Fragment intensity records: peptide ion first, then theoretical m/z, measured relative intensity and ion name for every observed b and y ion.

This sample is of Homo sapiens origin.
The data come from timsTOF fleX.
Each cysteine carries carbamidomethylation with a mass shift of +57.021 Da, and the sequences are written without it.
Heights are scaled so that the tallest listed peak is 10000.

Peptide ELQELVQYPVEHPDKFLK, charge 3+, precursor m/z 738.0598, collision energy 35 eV
1013.541: 1750 = y8+
1003.509: 1833 = b8+
985.523: 10000 = y16++
976.991: 4917 = b16++
921.493: 3167 = y15++
903.457: 4666 = b15++
884.499: 3083 = y7+
840.446: 2834 = b7+
839.410: 5249 = b14++
800.430: 2917 = y13++

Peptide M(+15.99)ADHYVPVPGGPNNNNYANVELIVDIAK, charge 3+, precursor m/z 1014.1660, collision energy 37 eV
1285.666: 3792 = y24++
1192.042: 887 = b22++
1184.688: 3708 = y11+
1154.600: 5083 = y22++
1140.514: 5889 = b11+
1135.500: 6289 = b21++
1113.651: 4597 = y10+
1083.493: 3953 = b10+
1056.540: 9355 = y20++
1021.445: 4355 = b19++
1008.013: 6128 = y19++
979.503: 3872 = y18++
964.423: 5000 = b18++
950.992: 4436 = y17++
929.419: 10000 = b8+
928.905: 3467 = b17++
900.540: 5244 = y8+
733.297: 6050 = b6+

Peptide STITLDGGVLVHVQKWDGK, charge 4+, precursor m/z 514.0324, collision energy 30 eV
1096.590: 3000 = y9+
997.521: 7402 = y8+
983.541: 5601 = y18++
876.476: 5200 = y16++
860.462: 10000 = y7+
761.394: 4399 = y6+
688.351: 4199 = b7+
605.341: 2000 = y10++

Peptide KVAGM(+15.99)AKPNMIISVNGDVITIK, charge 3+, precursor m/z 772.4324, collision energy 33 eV
1158.673: 6665 = y11+
1094.097: 5962 = y21++
1045.589: 7373 = y10+
1044.563: 5254 = y20++
1044.533: 5049 = b10+
1028.550: 4646 = b20++
1009.045: 10000 = y19++
978.026: 4141 = b19++
958.557: 8989 = y9+
921.484: 8887 = b18++
913.492: 3232 = b9+
871.950: 4141 = b17++
859.488: 1212 = y8+

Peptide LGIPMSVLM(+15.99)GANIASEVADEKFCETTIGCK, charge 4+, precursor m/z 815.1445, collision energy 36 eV
1225.592: 1948 = b23++
1145.577: 1559 = b22++
1115.486: 4092 = y9+
1086.569: 2013 = b11+
1086.501: 5063 = y19++
1029.479: 2856 = y18++
1015.531: 5132 = b10+
972.938: 10000 = y17++
968.418: 1493 = y8+
958.510: 1364 = b9+
937.419: 5000 = y16++
893.903: 2467 = y15++
829.382: 2273 = y14++
744.329: 1364 = y12++
698.391: 714 = b7+
686.815: 4351 = y11++

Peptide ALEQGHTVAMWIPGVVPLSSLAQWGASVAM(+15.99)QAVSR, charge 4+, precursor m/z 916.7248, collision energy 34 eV
1164.112: 10000 = y23++
1092.547: 5054 = y11+
1037.543: 2527 = y20++
1035.525: 2316 = y10+
988.007: 6528 = y19++
964.488: 2737 = y9+
877.456: 1578 = y8+

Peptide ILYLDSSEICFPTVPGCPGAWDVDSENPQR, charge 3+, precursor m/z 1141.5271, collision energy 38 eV
1115.005: 9818 = y20++
1059.470: 2181 = y9+
1041.471: 10000 = y19++
1034.540: 9455 = b9+
944.443: 4909 = y8+
942.421: 1818 = y17++
892.886: 7996 = y16++

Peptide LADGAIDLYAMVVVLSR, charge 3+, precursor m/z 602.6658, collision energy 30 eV
1134.550: 3647 = b11+
1037.581: 5527 = y9+
1003.509: 10000 = b10+
932.472: 1412 = b9+
874.518: 1412 = y8+
803.481: 3411 = y7+

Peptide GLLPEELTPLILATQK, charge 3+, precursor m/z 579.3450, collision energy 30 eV
1226.735: 8135 = y11+
1097.693: 4399 = y10+
1063.603: 10000 = b10+
984.609: 9067 = y9+
950.519: 7734 = b9+
883.561: 5068 = y8+
853.467: 3467 = b8+
786.508: 3467 = y7+
678.393: 8398 = y12++

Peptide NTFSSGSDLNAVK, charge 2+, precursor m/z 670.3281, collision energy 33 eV
1124.558: 10000 = y11+
977.490: 9341 = y10+
890.458: 6313 = y9+
803.426: 6055 = y8+
796.311: 6055 = b8+
681.284: 1842 = b7+